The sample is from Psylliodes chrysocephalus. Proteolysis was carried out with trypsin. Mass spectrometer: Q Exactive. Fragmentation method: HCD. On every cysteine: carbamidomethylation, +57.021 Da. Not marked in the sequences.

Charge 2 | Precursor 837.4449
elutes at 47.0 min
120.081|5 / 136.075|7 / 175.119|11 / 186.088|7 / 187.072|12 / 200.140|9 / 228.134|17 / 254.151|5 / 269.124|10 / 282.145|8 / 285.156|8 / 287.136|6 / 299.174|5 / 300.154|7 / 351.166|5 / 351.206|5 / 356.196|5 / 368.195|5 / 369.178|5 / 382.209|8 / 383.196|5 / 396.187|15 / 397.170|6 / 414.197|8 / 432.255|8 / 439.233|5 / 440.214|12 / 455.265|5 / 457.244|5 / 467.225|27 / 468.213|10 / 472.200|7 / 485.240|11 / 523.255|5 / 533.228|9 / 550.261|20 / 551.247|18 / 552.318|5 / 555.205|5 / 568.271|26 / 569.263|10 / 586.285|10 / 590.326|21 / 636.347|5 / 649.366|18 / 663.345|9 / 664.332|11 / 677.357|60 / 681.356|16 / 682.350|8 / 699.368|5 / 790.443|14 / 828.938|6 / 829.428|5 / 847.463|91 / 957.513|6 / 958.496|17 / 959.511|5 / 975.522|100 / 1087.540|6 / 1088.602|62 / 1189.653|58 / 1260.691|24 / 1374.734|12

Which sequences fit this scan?
EGLNATIQGISGTGSLR
Est. probability: 0.99

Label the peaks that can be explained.
975.522 y10, 847.463 y9, 1088.602 y11, 677.357 y7, 1189.653 y12, 467.225 b5-H2O, 568.271 b6-H2O, 1260.691 y13, 590.326 y6, 958.496 y10-NH3, 228.134 int. LN, 681.356 b7-H2O, 396.187 b4-H2O, 790.443 y8, 1374.734 y14, 187.072 b2, 175.119 y1, 485.240 b5, 468.213 b5-NH3, 586.285 b6, 269.124 int. NAT-H2O, 200.140 int. LN-CO, 282.145 b3-H2O, 414.197 b4, 432.255 y4, 285.156 int. GLN, 186.088 int. NA, 300.154 b3, 397.170 b4-NH3, 828.938 parent-NH3++, 957.513 y10-H2O, 287.136 int. NAT, 699.368 b7, 356.196 int. GLNA, 299.174 int. LNA